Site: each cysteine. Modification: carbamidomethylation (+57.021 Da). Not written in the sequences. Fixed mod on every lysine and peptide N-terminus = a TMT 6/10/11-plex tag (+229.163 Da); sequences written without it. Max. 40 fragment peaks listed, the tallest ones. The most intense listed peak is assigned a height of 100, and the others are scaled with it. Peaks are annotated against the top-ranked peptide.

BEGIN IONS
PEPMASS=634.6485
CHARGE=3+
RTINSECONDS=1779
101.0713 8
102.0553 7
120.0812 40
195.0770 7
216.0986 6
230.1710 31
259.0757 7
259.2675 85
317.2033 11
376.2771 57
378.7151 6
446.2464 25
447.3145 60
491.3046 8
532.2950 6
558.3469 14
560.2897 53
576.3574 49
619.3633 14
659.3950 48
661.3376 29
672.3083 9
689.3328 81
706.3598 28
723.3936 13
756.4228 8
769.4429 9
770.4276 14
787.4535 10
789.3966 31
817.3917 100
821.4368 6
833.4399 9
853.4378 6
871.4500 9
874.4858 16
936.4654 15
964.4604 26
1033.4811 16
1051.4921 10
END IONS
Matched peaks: 376.2771 (y1 +K) | 447.3145 (y2 +A) | 576.3574 (y3 +E) | 723.3936 (y4 +M[Oxidation]) | 317.2033 (b1 +S) | 446.2464 (b2 +E) | 560.2897 (b3 +N) | 689.3328 (b4 +E) | 817.3917 (b5 +Q) | 964.4604 (b6 +F) | 1051.4921 (b7 +S) | 558.3469 (y3-H2O) | 659.3950 (y4-CH4SO) | 706.3598 (y4-NH3) | 787.4535 (y5-CH4SO) | 833.4399 (y5-H2O) | 874.4858 (y6-CH4SO) | 672.3083 (b4-NH3) | 1033.4811 (b7-H2O) | 532.2950 (a3) | 661.3376 (a4) | 789.3966 (a5) | 936.4654 (a6) | 216.0986 (internal SQ) | 101.0713 (Q immonium) | 102.0553 (E immonium) | 120.0812 (F immonium) | 230.1710 (cleaved tag)
Best candidate: SENEQFSQM[Oxidation]EAK
Confidence in the match: high
Other possibilities: -
Modifications: oxidation on M9
Elemental formula: C74[13C]8H130N18[15N]2O29S
Precursor mass error: -0.3 ppm
Share of listed intensity explained: 82%
Backbone bonds with an ion: 11 of 11
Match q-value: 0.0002
Protein: Uncharacterized protein YutG (yutG, O32124)
Protein positions: 2-13
Precursor neutral mass: 1900.924 Da
Order not fixed by the main ion series: none

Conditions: The sample was sourced from Bacillus subtilis PY79. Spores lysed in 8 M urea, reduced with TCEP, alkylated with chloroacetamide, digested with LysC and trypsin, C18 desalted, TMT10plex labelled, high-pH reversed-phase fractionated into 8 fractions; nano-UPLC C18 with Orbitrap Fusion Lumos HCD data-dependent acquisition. The sample: strain: PY79; material: mature spores; extract: high pH reversed-phase peptide fraction; fraction: 1. The digesting enzyme was trypsin.